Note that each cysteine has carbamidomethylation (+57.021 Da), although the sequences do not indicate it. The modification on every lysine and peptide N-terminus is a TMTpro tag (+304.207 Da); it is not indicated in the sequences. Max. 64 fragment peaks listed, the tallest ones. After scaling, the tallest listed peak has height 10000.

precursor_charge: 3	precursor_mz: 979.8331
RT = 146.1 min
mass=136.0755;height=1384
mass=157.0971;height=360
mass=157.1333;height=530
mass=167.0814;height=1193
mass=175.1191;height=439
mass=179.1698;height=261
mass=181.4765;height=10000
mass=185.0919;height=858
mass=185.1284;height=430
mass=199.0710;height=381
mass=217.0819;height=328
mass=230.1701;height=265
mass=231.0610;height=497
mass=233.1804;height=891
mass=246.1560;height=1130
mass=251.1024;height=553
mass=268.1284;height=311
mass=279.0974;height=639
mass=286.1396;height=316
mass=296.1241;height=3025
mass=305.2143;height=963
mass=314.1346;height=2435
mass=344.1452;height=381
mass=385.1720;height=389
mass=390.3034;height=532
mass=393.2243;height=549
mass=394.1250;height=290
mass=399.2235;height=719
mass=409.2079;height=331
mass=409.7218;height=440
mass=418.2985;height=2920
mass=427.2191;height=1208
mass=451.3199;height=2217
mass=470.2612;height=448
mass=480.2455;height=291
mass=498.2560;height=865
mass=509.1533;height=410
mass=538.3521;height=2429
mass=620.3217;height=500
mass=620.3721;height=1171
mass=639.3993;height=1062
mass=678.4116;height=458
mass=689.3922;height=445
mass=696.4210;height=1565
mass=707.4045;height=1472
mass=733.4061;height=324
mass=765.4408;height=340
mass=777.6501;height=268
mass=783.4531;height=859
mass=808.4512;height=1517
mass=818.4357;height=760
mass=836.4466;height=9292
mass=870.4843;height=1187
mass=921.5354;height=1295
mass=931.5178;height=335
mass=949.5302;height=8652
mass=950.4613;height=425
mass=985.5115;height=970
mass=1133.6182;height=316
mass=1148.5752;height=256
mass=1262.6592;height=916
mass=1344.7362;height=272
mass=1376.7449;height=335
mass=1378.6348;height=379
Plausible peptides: {"LW[Oxidation]SEIPSEIAIDDYDSSGTSK": "very likely, 90%"}
Mods: oxidation on W2
Molecular formula: C117[13C]14H203N25[15N]4O46
Monoisotopic mass: 2936.4788 Da
Precursor error: -0.5 ppm
Cleavages seen: 16 of 20
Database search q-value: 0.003
Protein: Inositol 1,4,5-trisphosphate-gated calcium channel ITPR1 (Itpr1, P11881)
Residues: 806-826
Taxon: Mus musculus
Neutral mass: 2936.477 Da
Order not shown by the fragments: P6-S7, I9-I11
Identified fragments: {"451.3199": "y1", "538.3521": "y2", "639.3993": "y3", "696.4210": "y4", "783.4531": "y5", "870.4843": "y6", "985.5115": "y7", "1148.5752": "y8", "1378.6348": "y10", "418.2985": "b1", "620.3721": "b2", "707.4045": "b3", "836.4466": "b4", "949.5302": "b5", "1133.6182": "b7", "1262.6592": "b8", "678.4116": "y4-H2O", "765.4408": "y5-H2O", "689.3922": "b3-H2O", "818.4357": "b4-H2O", "931.5178": "b5-H2O", "390.3034": "a1", "808.4512": "a4", "921.5354": "a5", "157.0971": "internal PS-CO", "157.1333": "internal IA-CO", "167.0814": "internal PS-H2O", "185.0919": "internal PS", "185.1284": "internal IA", "199.0710": "internal SE-H2O", "217.0819": "internal SE", "231.0610": "internal DD", "251.1024": "internal DY-CO", "279.0974": "internal DY", "296.1241": "internal PSE-H2O", "314.1346": "internal PSE", "344.1452": "internal IDD", "394.1250": "internal DDY", "427.2191": "internal SEIP", "498.2560": "internal PSEIA", "509.1533": "internal DDYD", "136.0755": "imm. Y", "305.2143": "tag ion"}

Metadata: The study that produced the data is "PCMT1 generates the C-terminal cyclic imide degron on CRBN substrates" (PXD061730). Species listed for the study: Homo sapiens and Mus musculus. Sample conditions: run type: fraction series; material: hippocampus; tmt channels: wild type and Crbn knockout mice (4 each); fraction: 4. The proteins were cleaved with trypsin. MS2 spectra: HCD, acquired on Orbitrap Eclipse.